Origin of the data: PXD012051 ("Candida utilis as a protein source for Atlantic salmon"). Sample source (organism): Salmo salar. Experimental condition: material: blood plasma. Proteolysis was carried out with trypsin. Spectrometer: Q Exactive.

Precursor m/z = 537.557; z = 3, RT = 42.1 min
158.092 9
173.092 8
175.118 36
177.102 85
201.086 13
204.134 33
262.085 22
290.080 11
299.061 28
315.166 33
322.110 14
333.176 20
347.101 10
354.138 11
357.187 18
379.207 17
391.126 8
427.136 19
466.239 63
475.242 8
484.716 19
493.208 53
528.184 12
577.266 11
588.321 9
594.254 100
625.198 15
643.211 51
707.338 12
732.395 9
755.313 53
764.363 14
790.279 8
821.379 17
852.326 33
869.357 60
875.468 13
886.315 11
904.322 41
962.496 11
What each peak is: 204.134 = y2, 262.085 = a2, 290.080 = b2, 315.166 = y3-H2O, 322.110 = b5++, 333.176 = y3, 347.101 = int C(+57.02)EG, 354.138 = int HTD, 391.126 = int TC(+57.02)E, 427.136 = b3, 493.208 = y4, 528.184 = b4, 594.254 = y5, 625.198 = b5-H2O, 643.211 = b5, 707.338 = y6, 764.363 = y7, 790.279 = b6, 821.379 = y8, 886.315 = b8-H2O, 904.322 = b8
Ranked matches:
  C(+57.02)EHTDFGGLTC(+57.02)EGK (99%)
PTMs: carbamidomethylation on C1 and carbamidomethylation on C11 | Elemental formula: C65H99N19O25S2 | Source protein: Properdin (LOC106566833, A0A1S3LII4) | Position in protein: 341-354 | Measured neutral mass: 1609.649 Da | Peptide ends: one end was not made by the enzyme